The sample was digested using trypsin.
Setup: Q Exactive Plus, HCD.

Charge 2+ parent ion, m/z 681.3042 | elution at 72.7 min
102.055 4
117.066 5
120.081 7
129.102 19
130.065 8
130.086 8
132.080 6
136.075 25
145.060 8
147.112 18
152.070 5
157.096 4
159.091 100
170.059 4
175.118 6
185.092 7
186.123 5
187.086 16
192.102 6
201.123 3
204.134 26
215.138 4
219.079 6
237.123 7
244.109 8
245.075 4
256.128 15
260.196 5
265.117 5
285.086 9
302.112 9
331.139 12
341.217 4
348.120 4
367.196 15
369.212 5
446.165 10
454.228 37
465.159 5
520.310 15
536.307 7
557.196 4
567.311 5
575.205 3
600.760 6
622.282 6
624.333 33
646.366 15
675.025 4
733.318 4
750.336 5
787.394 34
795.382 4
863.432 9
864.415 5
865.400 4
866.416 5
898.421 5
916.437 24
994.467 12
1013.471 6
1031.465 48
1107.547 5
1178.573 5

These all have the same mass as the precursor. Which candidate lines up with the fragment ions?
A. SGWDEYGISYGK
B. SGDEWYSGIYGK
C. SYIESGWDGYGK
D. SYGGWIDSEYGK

The answer is SGWDEYGISYGK, option A.

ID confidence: secure, 99%
Peak identities: y1 (147.112) | y2 (204.134) | y3 (367.196) | y4 (454.228) | y5 (567.311) | y6 (624.333) | y7 (787.394) | y8 (916.437) | y9 (1031.465) | b2 (145.060) | b3 (331.139) | b4 (446.165) | b5 (575.205) | y1-H2O (129.102) | y1-NH3 (130.086) | y2-H2O (186.123) | y8-H2O (898.421) | y10-NH3++ (600.760) | b5-H2O (557.196) | a2 (117.066) | int. IS (201.123) | int. GW (244.109) | int. DE (245.075) | int. WD (302.112) | int. DEYG (465.159) | imm E (102.055) | imm Y (136.075) | imm W (159.091)